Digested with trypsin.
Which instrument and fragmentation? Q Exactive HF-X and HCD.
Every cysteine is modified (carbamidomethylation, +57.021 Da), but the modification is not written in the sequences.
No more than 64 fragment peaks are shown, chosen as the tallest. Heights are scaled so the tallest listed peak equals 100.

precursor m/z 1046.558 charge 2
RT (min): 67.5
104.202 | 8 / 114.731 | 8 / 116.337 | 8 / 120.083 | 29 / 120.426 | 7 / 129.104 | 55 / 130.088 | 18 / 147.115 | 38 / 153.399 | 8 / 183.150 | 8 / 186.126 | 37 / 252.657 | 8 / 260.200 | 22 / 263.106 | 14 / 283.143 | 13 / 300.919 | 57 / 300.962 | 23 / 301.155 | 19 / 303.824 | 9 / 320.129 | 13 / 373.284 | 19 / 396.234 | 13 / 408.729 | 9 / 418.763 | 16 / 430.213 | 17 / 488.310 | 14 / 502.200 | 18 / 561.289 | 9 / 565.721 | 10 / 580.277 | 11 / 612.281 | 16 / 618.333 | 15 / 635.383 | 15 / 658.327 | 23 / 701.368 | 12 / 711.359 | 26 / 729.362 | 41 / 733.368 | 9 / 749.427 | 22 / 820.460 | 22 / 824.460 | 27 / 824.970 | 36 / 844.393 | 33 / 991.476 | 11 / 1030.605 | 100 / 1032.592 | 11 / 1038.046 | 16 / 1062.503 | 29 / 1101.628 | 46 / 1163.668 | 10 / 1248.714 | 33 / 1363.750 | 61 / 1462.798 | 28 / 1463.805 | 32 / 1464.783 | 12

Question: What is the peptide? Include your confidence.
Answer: [Gln->pyro-Glu]-QAFDGKVDFAPLANFDLLK, secure, 99%

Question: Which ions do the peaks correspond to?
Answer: immonium F = 120.083 | y(1)-18 = 129.104 | y(1)-17 = 130.088 | y(1) = 147.115 | internal GK = 186.126 | y(2) = 260.200 | internal FD = 263.106 | internal DGK = 301.155 | internal FDG = 320.129 | y(3) = 373.284 | y(4) = 488.310 | b(5) = 502.200 | b(11)^2 = 580.277 | b(6)-18 = 612.281 | y(5) = 635.383 | internal PLANFD = 658.327 | a(7) = 701.368 | b(7)-18 = 711.359 | b(7) = 729.362 | y(6) = 749.427 | y(7) = 820.460 | y(15)^2 = 824.460 | b(8) = 844.393 | b(9) = 991.476 | y(9) = 1030.605 | p-17^2 = 1038.046 | b(10) = 1062.503 | y(10) = 1101.628 | y(11) = 1248.714 | y(12) = 1363.750 | y(13) = 1462.798 | y(13) iso1 = 1463.805

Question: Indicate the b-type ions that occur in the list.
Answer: b5, b7, b8, b9, b10 and b11.

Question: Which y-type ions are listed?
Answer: y1, y2, y3, y4, y5, y6, y7, y9, y10, y11, y12, y13 and y15.